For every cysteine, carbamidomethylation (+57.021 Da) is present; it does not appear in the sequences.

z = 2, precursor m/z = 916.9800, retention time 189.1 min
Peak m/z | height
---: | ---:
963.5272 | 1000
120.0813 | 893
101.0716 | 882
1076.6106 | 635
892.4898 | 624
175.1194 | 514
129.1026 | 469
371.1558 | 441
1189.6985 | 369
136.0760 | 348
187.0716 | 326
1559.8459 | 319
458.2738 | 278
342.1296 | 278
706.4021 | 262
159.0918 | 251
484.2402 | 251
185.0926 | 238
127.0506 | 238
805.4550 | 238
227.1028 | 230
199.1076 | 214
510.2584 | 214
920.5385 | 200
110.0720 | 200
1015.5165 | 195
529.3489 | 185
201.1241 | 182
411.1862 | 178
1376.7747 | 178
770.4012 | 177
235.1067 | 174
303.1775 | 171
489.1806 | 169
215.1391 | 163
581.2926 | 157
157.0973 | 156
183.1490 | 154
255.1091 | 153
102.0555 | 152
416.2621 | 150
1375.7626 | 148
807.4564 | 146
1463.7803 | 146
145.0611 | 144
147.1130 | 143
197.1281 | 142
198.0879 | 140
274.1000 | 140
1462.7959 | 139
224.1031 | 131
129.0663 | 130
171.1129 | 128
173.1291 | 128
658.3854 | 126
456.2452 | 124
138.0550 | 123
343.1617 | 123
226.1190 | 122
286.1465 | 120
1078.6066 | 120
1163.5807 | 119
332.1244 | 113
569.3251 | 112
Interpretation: GSQPSGELLASFELIQR via the M+1 peak
Estimated confidence: highly likely
Modifications: none; Calculated mass: 1830.9476 Da; Share of listed intensity explained: 51%; From protein: Dysferlin (DYSF, O75923); Taxon: Homo sapiens; Order not fixed by the main ion series: G1-S2, G6-E7
Assigned peaks: 101.0716 (immonium Q) | 102.0555 (immonium E) | 120.0813 (immonium F) | 127.0506 (b2-H2O) | 145.0611 (b2) | 175.1194 (y1) | 255.1091 (b3-H2O) | 303.1775 (y2) | 371.1558 (int PSGE) | 416.2621 (y3) | 484.2402 (int PSGEL) | 529.3489 (y4) | 658.3854 (y5) | 805.4550 (y6) | 892.4898 (y7) | 963.5272 (y8) | 1076.6106 (y9) | 1189.6985 (y10) | 1375.7626 (y12) | 1376.7747 (y12 iso1) | 1462.7959 (y13) | 1559.8459 (y14)

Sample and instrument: Biological source: Homo sapiens. Sample details: material: peripheral blood mononuclear cells; treatment: inflammatory stimulation plus dexamethasone; extract: cytoplasmic proteins. Digest: trypsin. Fragmented using HCD.